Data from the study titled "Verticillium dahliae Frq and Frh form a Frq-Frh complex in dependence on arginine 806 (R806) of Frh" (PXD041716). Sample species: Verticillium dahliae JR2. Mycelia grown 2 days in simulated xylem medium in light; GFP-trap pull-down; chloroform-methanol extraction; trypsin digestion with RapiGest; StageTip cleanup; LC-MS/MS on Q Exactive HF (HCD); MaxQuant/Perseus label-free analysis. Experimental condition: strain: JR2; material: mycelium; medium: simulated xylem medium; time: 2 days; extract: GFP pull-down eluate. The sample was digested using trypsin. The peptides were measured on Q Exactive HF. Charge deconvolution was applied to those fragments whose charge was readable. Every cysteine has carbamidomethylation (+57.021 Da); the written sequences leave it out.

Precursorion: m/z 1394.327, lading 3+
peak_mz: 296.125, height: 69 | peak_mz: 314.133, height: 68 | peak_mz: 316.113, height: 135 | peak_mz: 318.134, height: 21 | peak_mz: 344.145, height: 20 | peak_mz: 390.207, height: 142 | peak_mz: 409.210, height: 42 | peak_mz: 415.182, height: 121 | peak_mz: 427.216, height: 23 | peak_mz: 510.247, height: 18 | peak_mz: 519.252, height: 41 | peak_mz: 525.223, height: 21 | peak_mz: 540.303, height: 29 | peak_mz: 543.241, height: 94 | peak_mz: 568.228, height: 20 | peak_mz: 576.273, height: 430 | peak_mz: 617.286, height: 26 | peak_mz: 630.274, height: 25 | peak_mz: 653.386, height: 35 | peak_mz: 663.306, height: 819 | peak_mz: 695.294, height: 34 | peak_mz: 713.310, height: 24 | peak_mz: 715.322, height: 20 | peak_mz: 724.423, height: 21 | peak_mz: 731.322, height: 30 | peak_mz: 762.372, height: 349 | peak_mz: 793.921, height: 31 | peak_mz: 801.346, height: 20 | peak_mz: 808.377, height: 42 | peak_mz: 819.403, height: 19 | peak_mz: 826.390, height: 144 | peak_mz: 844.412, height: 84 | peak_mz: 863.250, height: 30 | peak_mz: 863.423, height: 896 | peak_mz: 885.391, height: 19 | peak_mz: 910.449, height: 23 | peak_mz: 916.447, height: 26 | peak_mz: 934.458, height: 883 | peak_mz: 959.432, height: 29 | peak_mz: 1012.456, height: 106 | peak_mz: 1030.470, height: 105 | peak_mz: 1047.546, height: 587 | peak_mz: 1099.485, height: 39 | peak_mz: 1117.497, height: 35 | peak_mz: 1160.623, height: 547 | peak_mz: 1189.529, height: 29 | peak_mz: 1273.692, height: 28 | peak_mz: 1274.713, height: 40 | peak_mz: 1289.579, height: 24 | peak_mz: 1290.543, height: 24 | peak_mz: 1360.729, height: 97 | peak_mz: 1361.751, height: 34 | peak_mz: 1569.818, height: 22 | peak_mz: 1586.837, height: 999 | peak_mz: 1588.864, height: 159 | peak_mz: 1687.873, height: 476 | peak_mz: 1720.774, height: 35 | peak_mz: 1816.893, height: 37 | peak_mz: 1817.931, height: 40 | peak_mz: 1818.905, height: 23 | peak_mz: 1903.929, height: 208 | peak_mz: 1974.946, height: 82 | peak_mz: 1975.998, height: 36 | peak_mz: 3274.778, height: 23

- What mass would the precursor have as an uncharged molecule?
  4179.959 Da, from (m/z − 1.00728) × 3.

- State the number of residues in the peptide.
  Number of residues: 40.

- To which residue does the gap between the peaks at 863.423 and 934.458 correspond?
  Taking the difference yields 71.035, in agreement with alanine (A), residue mass 71.037.

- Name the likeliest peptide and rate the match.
  ADEVQSTIDASTSTTNVEDLEASETPESILLATVSGEQSR
Conf.: confident

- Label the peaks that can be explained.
  1586.837: y15; 863.423: y8; 934.458: y9; 663.306: y6; 1047.546: y10; 1160.623: y11; 1687.873: y16; 576.273: y5; 762.372: y7; 1903.929: y18; 826.390: b8-H2O; 390.207: y3; 316.113: b3; 415.182: b4; 1012.456: b10-H2O; 1030.470: b10; 1360.729: y13; 543.241: b5; 844.412: b8; 296.125: internal PES-H2O; 314.133: internal PES; 519.252: y4; 1099.485: b11-H2O; 1117.497: b11; 653.386: internal PESILL; 1720.774: b17; 793.921: y15++; 731.322: b7; 540.303: internal PESIL; 959.432: b9; 1273.692: y12; 916.447: y9-H2O; 630.274: b6; 713.310: b7-H2O; 427.216: internal PESI; 1569.818: y15-NH3; 525.223: b5-H2O; 344.145: internal DEV

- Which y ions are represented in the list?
  y3, y4, y5, y6, y7, y8, y9, y10, y11, y12, y13, y15, y16 and y18.

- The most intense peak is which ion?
  The annotation at m/z 1586.837 is y15, which stands for the last 15 residues (PESILLATVSGEQSR), charge 1+.

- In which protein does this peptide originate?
  Eukaryotic translation initiation factor 3 subunit A (TIF32, A0A2J8DT56), residues 110 to 149.

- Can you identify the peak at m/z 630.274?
  The peak at m/z 630.274 belongs to b6, i.e. the first 6 residues (ADEVQS), charge 1+.